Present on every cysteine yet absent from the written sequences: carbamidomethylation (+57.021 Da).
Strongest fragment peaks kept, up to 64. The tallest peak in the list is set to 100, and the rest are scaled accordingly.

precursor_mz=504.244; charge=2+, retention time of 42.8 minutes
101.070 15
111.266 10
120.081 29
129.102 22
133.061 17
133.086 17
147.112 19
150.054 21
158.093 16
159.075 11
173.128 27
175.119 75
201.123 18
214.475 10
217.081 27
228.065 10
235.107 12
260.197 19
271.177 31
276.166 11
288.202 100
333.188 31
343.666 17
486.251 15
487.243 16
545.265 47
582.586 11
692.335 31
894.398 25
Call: LSDFPDSAR
ID confidence: 0.99
Modifications: none
Molecular formula: C43H66N12O16
Calculated monoisotopic mass: 1006.4720 Da
Backbone bonds with an ion: 6 of 8
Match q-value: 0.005
Annotated peaks:
mz,ion
120.081,imm F
158.093,y1-17
159.075,internal SA
173.128,a2
175.119,y1
201.123,b2
333.188,y3
545.265,y5
692.335,y6
894.398,y8

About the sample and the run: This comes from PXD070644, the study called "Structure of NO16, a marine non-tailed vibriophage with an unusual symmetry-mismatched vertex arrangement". Species listed for the study: Vibrio anguillarum and Elsinorevirus NO16. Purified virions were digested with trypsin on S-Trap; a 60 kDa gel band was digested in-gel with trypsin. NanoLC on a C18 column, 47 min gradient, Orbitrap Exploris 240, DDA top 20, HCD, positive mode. The sample: strain: NO16; material: purified virions; extract: S-Trap trypsin digestion; genome: MH730557. The proteins were cleaved with trypsin. Measured on Orbitrap Exploris 240 (HCD).